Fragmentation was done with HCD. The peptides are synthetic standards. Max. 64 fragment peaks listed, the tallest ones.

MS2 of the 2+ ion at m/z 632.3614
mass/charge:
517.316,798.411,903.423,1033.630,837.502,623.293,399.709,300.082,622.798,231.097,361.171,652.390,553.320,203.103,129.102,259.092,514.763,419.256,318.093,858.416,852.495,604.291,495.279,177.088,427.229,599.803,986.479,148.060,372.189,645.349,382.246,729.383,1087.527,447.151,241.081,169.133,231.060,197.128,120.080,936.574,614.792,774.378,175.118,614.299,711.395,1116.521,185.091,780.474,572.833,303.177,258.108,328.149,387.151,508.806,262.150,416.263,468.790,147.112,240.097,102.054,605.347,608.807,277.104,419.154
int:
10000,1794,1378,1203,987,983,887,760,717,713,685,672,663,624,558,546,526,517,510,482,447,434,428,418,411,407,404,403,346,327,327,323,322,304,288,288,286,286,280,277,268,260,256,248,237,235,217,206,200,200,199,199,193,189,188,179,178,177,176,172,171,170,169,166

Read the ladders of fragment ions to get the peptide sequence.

The precursor is at m/z 632.3614, its charge is 2+, and its neutral mass is 1262.708 Da.

y ladder (C-terminus first), start = water + proton (19.018):
y1 175.118: +156.100 = R
y ion 303.177: +128.059 = possibly Q, or A + G (order not shown)
y ion 416.263: +113.086 = L/I
y ion 553.320: +137.057 = H
y ion 652.390: +99.070 = V
y ion 780.474: +128.084 = K
y ion 837.502: +57.028 = G
y ion 936.574: +99.072 = V
y ion 1033.630: +97.056 = P
Interval from the last y ion to the full peptide (MH+): 230.09 = possibly E + T (order not shown)

From a start of one proton (1.007), the b ions read from the N-terminal end:
b2 231.097: +230.090 = possibly E + T, or M + V (order not shown)
b3 328.149: +97.052 = P
b ion 711.395: +383.246 = an open gap

These singly charged ions give only part of the sequence: <230.090>PVGKVHL<128.059>R. Mass does not tell L from I, so L stands for either.

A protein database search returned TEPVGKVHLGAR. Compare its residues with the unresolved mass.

230.090 Da is TE, whose residues add up to 230.090.
128.059 Da is GA, whose residues add up to 128.059.
Peptide mass: 1262.710 Da (calculated).

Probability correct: 0.99
Ion assignments: imm. E at 102.054; PV-CO internal at 169.133; y(1) at 175.118; PV internal at 197.128; a(2) at 203.103; b(2) at 231.097; y(3) at 303.177; b(3) at 328.149; PVGK internal at 382.246; y(4) at 416.263; y(8)(2+) at 419.256; y(9)(2+) at 468.790; y(10)-NH3(2+) at 508.806; y(10)(2+) at 517.316; y(5) at 553.320; y(11)-H2O(2+) at 572.833; y(6) at 652.390; b(7) at 711.395; y(7) at 780.474; y(8) at 837.502; y(9) at 936.574; y(10) at 1033.630